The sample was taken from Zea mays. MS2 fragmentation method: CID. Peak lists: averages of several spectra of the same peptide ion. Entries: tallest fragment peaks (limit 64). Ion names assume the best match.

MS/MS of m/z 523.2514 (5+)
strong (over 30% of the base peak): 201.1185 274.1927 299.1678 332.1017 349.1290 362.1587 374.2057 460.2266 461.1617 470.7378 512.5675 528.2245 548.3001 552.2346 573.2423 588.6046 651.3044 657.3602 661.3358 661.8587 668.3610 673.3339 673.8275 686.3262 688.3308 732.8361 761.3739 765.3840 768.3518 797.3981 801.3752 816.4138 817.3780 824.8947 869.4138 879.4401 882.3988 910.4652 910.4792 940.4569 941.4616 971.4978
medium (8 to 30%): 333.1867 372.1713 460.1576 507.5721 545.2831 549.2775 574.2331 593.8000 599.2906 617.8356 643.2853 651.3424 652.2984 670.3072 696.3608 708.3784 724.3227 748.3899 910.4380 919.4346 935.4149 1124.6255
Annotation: {"b3": 332.1017, "b4": 460.1576, "y8^2+": 470.7378, "y13^3+": 512.5675, "y4": 548.3001, "b5": 573.2423, "y15^3+": 588.6046, "y11^2+": 651.3044, "b6": 686.3262, "y12-NH3^2+": 724.3227, "y12^2+": 732.8361, "b13^2+": 768.3518, "y14^2+": 824.8947, "y7": 869.4138, "y15^2+": 882.3988, "y8": 940.4569, "y8 isotope": 941.4616}
Candidate: SDEQLLYDIAYHSHAGTYHHVR (near certain)
Modifications: none; Formula: C116H166N34O36; Bond coverage: 13 of 21; Stretches of unproven order: S1-E3, H12-S13, G16-Y18, H19-R22